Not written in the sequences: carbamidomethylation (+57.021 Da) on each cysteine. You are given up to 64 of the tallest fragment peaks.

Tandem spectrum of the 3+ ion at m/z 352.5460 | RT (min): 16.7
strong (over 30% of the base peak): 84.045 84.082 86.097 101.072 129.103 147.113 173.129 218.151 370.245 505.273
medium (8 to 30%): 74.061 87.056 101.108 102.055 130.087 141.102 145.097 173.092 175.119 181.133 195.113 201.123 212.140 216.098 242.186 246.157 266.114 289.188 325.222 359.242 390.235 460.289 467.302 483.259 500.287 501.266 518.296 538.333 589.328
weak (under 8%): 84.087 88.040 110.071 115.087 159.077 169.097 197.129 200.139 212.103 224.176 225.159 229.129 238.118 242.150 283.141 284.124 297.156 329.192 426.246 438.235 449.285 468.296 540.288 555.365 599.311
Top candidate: KLQPAQTAAK, 99%
Explained intensity: 64%; Order not fixed by the main ion series: K1-L2
What each peak is: {"y_1++": 74.06, "immonium Q-NH3": 84.05, "immonium K-NH3": 84.08, "immonium L/I": 86.10, "immonium Q": 101.07, "a_1": 101.11, "y_1-H2O": 129.10, "y_1-NH3": 130.09, "y_3++": 145.10, "y_1": 147.11, "y_2-H2O": 200.14, "y_2-NH3": 201.12, "y_2": 218.15, "b_2-H2O": 224.18, "b_2-NH3": 225.16, "b_2": 242.19, "y_3": 289.19, "int QPA": 297.16, "b_3": 370.25, "y_4": 390.24, "b_4-H2O": 449.29, "b_4": 467.30, "y_5-H2O": 500.29, "y_5-NH3": 501.27, "y_5": 518.30, "b_5": 538.33, "y_6": 589.33}

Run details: Species: Homo sapiens. Sample conditions: material: cell line; strain: CAOV3. The protein sample was treated with trypsin for digestion. Peptide fragmentation: HCD.